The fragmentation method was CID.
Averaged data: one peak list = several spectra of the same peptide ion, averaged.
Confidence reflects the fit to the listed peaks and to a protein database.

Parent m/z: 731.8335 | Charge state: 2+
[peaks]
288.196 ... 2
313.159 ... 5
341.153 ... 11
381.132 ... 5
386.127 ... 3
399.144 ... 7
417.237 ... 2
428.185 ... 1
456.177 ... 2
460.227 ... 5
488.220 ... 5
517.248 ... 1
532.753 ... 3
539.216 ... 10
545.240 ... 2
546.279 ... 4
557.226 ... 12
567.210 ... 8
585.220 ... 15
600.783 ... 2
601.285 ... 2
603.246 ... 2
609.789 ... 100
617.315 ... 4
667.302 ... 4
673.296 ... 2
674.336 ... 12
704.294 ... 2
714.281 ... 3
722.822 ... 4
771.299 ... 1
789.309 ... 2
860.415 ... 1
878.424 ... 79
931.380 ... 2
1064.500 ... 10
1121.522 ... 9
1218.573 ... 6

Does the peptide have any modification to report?
Negative.

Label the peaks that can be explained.
y2 288.20
y3 417.24
y4 546.28
y5 617.32
y6 674.34
y8 878.42
y9 1064.50
y9++ 532.75
y10 1121.52
y11 1218.57
y11++ 609.79
y12++ 667.30
b4 399.14
b5 585.22
b7 789.31
y8-H2O 860.42
y11-H2O++ 600.78
b4-H2O 381.13
b5-H2O 567.21
b6-H2O 714.28
b7-H2O 771.30
a5 557.23
precursor-H2O++ 722.82
internal-PGW 341.15
internal-DPGW 456.18
internal-PGWF 488.22
internal-PGWFG 545.24
y11-H2O++ iso1 601.29

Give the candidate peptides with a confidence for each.
EDPGWFGGAEELR
Assignment confidence: near certain, 99%